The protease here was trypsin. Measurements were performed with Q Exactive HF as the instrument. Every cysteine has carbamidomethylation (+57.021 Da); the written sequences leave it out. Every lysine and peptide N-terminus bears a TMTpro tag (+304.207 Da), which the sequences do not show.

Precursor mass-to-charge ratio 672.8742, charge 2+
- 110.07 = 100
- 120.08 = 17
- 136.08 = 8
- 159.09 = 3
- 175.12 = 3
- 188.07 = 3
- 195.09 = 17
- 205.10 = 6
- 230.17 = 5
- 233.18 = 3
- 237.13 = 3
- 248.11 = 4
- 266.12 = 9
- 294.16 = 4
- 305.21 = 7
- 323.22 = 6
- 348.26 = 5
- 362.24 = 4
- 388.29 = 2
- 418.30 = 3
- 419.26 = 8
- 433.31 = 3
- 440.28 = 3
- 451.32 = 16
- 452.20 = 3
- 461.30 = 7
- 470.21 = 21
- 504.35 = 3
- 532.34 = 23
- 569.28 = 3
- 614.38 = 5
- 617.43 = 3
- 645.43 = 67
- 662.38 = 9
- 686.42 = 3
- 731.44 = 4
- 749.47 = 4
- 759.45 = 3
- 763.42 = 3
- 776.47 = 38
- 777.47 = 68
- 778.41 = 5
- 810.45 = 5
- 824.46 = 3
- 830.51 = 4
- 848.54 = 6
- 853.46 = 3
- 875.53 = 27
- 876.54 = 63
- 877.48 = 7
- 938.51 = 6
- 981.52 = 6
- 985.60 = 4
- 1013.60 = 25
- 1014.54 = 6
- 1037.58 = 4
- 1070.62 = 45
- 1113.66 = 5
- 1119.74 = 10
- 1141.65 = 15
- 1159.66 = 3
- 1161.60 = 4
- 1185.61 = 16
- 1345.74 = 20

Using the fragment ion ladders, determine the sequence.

The precursor's neutral mass is 1343.734 Da, given m/z 672.8742 and charge 2+.

y ladder from the C-terminus, baseline water + proton = 19.018:
y1 205.10: +186.08 = W
y(n) 470.21: +265.11 = possibly H + Q
y(n) 569.28: +99.07 = V
Beyond the last y ion, up to the whole peptide (MH+): 775.46 = a stretch of undetermined residues

Reading the b ions from the N-terminus, with a proton (1.007) as the start:
b1 419.26: +418.25 = N with the terminal +304.21
b2 532.34: +113.08 = L/I
b3 645.43: +113.09 = L/I
b4 776.47: +131.04 = M
b5 875.53: +99.06 = V

So far the sequence reads NLLMV{265.11}W, with masses in place of the unread parts. Any L could be I.

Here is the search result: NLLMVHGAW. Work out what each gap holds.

Gap 265.11 -> HGA (265.117)
Calculated mass 1343.734 Da; observed 1343.734 Da.

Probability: 0.99
Peaks accounted for: 205.10 is y1 | 470.21 is y4 | 569.28 is y5 | 419.26 is b1 | 532.34 is b2 | 645.43 is b3 | 776.47 is b4 | 875.53 is b5 | 452.20 is y4-H2O | 759.45 is b4-NH3 | 504.35 is a2 | 617.43 is a3 | 266.12 is internal-HGA | 294.16 is internal-VHG | 110.07 is imm H | 159.09 is imm W | 305.21 is cleaved tag